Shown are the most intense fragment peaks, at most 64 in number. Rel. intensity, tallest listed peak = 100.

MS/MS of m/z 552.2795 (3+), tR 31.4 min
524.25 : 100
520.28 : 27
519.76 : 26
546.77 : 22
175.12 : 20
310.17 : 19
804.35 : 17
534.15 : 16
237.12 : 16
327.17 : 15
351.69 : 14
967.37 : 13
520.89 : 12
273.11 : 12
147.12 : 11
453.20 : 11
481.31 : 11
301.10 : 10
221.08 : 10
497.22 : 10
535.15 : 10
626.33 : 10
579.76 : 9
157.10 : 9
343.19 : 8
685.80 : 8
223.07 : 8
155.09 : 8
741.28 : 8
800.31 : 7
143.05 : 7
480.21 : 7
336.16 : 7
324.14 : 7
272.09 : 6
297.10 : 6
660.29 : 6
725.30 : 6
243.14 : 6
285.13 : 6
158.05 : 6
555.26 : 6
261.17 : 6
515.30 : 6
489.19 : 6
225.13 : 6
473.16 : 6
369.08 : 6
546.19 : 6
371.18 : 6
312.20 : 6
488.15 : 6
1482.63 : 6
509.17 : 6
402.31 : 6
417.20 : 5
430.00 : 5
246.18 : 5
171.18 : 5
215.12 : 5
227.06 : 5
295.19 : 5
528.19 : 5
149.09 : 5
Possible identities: {"RQPDEVLDREAGNR": 0.99}
Molecular formula: C66H111N25O25; Calculated mass: 1653.8183 Da; Bonds covered: 8 of 13; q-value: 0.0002; From protein: Isochorismate synthase EntC (entC, P0AEJ3); Neutral mass: 1653.817 Da; Residues the ladder does not order: R1-Q2, P3-D4, L7-D8, A11-N13
Annotated peaks: 175.12: y1; 417.20: y4; 351.69: y6^2; 515.30: y9^2; 579.76: y10^2; 685.80: y12^2; 285.13: b2; 143.05: b2^2; 497.22: b4; 626.33: b5; 725.30: b6; 555.26: b9^2; 157.10: y1-H2O; 272.09: y2-NH3; 528.19: y5-H2O; 480.21: b4-NH3

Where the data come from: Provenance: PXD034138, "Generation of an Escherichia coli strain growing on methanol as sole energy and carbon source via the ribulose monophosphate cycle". Derived from Escherichia coli. Sample details: material: cells. Proteolytic enzyme: trypsin. Spectrometer: Orbitrap Fusion Lumos. MS2 resolution: low (0.5 m/z tolerance).